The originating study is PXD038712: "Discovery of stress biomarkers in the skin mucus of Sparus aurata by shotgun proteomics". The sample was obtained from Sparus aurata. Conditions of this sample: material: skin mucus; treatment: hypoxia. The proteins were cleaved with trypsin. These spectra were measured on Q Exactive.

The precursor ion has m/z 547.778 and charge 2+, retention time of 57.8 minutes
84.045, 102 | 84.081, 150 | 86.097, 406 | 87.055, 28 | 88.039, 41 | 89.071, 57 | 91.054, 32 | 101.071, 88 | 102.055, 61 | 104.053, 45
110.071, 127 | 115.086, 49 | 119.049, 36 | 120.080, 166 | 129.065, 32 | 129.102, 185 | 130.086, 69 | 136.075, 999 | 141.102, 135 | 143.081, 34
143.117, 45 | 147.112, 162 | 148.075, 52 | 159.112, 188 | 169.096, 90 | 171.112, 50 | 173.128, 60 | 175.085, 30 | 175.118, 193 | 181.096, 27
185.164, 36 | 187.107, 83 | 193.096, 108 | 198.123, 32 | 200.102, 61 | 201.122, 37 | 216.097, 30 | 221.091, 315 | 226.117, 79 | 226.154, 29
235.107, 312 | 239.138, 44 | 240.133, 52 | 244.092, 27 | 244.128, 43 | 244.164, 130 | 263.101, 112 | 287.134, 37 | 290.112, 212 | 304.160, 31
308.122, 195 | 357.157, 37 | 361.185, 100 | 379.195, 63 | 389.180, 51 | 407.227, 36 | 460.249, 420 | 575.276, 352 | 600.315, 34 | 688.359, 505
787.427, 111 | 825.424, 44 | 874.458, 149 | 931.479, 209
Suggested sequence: YGSVLDGVER - 99%
Mods: none | Monoisotopic mass: 1093.5404 Da | Matched intensity: 63% | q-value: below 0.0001 | Protein's organism: Sparus aurata | Order not fixed by the main ion series: G7-V8
Interpreted peaks:
Imm-E-H2O	84.045
Imm-L/I	86.097
Imm-D	88.039
Imm-E	102.055
Imm-Y	136.075
int SV-CO	159.112
int SV-H2O	169.096
y1	175.118
int SV	187.107
a2	193.096
b2	221.091
int GSV-H2O	226.117
int GSV	244.128
y2-NH3	287.134
b3-H2O	290.112
y2	304.160
b3	308.122
b4-H2O	389.180
y4	460.249
y5	575.276
y6	688.359
y7	787.427
y8	874.458
y9	931.479